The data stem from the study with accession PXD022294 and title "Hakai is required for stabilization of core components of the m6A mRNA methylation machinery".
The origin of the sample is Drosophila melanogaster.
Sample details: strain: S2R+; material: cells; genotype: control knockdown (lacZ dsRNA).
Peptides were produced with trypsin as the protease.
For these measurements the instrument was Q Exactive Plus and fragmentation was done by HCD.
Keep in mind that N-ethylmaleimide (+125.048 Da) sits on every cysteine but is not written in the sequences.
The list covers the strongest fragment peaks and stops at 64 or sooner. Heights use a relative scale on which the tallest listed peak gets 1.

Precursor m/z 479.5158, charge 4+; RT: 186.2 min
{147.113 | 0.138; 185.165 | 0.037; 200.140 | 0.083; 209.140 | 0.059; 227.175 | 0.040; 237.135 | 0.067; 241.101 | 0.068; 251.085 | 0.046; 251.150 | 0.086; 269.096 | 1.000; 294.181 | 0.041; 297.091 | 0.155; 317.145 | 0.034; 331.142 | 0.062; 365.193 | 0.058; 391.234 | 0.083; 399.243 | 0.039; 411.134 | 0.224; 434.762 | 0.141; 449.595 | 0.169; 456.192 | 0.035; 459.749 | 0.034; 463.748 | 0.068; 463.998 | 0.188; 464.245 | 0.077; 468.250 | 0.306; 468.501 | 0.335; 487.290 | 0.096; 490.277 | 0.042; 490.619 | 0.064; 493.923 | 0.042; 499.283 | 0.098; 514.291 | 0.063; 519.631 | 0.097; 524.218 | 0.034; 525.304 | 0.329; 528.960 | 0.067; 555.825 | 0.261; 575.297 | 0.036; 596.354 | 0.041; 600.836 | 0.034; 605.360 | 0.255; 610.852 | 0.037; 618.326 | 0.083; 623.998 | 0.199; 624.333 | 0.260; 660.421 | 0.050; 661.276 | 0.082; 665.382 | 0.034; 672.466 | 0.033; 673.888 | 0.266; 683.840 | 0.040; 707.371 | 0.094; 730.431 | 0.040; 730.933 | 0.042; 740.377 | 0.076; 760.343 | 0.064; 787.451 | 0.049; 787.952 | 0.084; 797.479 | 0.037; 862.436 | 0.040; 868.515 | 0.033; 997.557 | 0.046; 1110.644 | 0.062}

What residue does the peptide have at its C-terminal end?
That is lysine (K).

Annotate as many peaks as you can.
y1 147.113 | y2 294.181 | y3 391.234 | y5 660.421 | y6 797.479 | y6 2+ 399.243 | y7 868.515 | y7 2+ 434.762 | y8 997.557 | y8 2+ 499.283 | y9 1110.644 | y9 2+ 555.825 | y10 2+ 605.360 | y11 2+ 673.888 | y11 3+ 449.595 | y12 2+ 730.431 | y12 3+ 487.290 | y13 2+ 787.451 | y13 3+ 525.304 | b3 456.192 | b7 2+ 459.749 | y8-H2O 2+ 490.277 | y10-H2O 2+ 596.354 | y11-NH3 2+ 665.382 | internal NLH 365.193 | y12 2+ iso1 730.933 | y13 2+ iso1 787.952

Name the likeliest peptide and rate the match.
1. CLNLHVLEAHRLPFK (99%)

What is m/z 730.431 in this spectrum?
Assignment for m/z 730.431: y12 2+, i.e. the last 12 residues (LHVLEAHRLPFK), charge 2+.

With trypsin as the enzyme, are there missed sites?
1, namely after R11.

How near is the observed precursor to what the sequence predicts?
From the calculated m/z, 479.5147, an error of +2.2 ppm follows.